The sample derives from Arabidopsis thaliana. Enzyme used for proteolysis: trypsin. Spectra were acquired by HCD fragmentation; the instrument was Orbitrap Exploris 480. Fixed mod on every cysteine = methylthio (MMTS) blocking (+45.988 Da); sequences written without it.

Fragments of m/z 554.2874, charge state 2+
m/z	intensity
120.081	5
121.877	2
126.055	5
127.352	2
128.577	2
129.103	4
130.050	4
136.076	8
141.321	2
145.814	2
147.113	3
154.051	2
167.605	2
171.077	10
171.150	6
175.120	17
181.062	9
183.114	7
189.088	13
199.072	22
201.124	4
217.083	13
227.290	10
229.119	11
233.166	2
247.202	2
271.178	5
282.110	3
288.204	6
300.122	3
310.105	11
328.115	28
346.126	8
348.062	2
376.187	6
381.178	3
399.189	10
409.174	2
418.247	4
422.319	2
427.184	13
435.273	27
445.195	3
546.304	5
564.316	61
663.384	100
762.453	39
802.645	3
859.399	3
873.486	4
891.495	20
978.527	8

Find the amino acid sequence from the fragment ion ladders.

Precursor m/z 554.2874 at 2+ works out to 1106.560 Da neutral mass.

Start at 19.018 (water plus a proton) and follow the y series from the C-terminus:
y1 175.120: +156.102 = R
y2 288.204: +113.084 = L/I
y3 435.273: +147.069 = F
y4 564.316: +129.043 = E
y5 663.384: +99.068 = V
y6 762.453: +99.069 = V
y7 891.495: +129.042 = E
y8 978.527: +87.032 = S
From the last y ion to the intact peptide (MH+): 129.04 = E

Here is the b series, read from the N-terminus and starting from a proton (1.007):
b2 217.083: +216.076 = a gap, perhaps D + T, or E + S
b3 346.126: +129.043 = E
b4 445.195: +99.069 = V

The spectrum matches ESEVVEFIR, whose calculated mass is 1106.561 Da. Caveat: nothing in these steps tells L from I.

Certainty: very strong, 99%
Annotation:
120.081 → imm(F)
175.120 → y1
189.088 → a2
199.072 → b2-H2O
201.124 → internal EV-CO
217.083 → b2
229.119 → internal EV
271.178 → y2-NH3
288.204 → y2
328.115 → b3-H2O
346.126 → b3
376.187 → internal VEF
418.247 → y3-NH3
427.184 → b4-H2O
435.273 → y3
445.195 → b4
546.304 → y4-H2O
564.316 → y4
663.384 → y5
762.453 → y6
873.486 → y7-H2O
891.495 → y7
978.527 → y8